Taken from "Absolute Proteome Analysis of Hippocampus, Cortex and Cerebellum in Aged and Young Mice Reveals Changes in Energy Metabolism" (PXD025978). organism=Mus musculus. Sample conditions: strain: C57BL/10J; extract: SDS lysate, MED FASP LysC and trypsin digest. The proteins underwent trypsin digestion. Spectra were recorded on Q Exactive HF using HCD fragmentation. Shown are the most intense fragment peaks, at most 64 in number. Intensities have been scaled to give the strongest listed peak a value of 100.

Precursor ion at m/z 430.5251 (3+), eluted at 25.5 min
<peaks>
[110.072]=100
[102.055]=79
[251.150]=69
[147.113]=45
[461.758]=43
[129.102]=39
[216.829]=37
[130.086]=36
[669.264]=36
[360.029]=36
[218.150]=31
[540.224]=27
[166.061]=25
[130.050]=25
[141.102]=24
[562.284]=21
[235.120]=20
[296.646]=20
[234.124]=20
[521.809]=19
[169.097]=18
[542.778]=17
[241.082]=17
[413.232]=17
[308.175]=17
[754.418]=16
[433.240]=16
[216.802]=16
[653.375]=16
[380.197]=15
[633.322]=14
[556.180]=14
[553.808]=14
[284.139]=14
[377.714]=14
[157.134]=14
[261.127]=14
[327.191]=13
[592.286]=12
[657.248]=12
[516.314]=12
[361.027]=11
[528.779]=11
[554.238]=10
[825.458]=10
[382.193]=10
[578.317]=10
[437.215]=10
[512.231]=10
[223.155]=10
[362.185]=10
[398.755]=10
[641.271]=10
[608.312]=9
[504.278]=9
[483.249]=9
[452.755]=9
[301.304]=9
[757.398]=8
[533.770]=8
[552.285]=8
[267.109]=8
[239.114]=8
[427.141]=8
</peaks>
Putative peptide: IHMGN[Deamidated]CAENTAK
Match confidence: 98%
Modified residues: deamidation on N5
Formula: C51H84N16O19S2
Calculated monoisotopic mass: 1288.5540 Da
Explained intensity: 39%
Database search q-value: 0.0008
Taxon: Mus musculus
Marked peaks:
| m/z | ion |
|---|---|
| 102.055 | immonium E |
| 110.072 | immonium H |
| 129.102 | y1-H2O |
| 130.086 | y1-NH3 |
| 147.113 | y1 |
| 218.150 | y2 |
| 223.155 | a2 |
| 251.150 | b2 |
| 382.193 | b3 |
| 433.240 | y4 |
| 554.238 | b5 |
| 562.284 | y5 |
| 633.322 | y6 |
| 657.248 | b6 |